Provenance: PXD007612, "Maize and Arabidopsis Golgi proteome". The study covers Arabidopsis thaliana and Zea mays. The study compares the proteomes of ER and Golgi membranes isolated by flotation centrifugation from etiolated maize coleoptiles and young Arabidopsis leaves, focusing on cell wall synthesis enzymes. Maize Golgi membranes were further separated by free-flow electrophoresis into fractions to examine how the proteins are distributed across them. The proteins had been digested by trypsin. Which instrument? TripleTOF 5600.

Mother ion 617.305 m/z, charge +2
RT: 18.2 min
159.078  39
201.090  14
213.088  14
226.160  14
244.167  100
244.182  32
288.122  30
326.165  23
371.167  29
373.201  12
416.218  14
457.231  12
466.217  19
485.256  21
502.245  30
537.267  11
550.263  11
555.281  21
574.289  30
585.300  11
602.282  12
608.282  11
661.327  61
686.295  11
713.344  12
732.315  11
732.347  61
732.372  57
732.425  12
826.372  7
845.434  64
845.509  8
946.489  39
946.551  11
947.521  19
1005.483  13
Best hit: SAETLASASGDPK
ID confidence: 0.99
Elemental formula: C50H84N14O22
Theoretical neutral mass: 1232.5885 Da
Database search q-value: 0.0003
Protein match: Uncharacterized protein (B6T979)
Taxon: Zea mays
Stretches of unproven order: S1-A2, A8-S9, G10-D11, P12-K13
Labelled peaks: 244.167: y2+; 845.434: y9+; 661.327: y7+; 732.347: y8+; 159.078: b2+; 946.489: y10+; 502.245: b5+; 288.122: b3+; 574.289: y6+; 371.167: b4-H2O+; 555.281: b6-H2O+; 201.090: AE internal; 213.088: DP internal; 226.160: y2-H2O+; 416.218: y4+; 713.344: b8-H2O+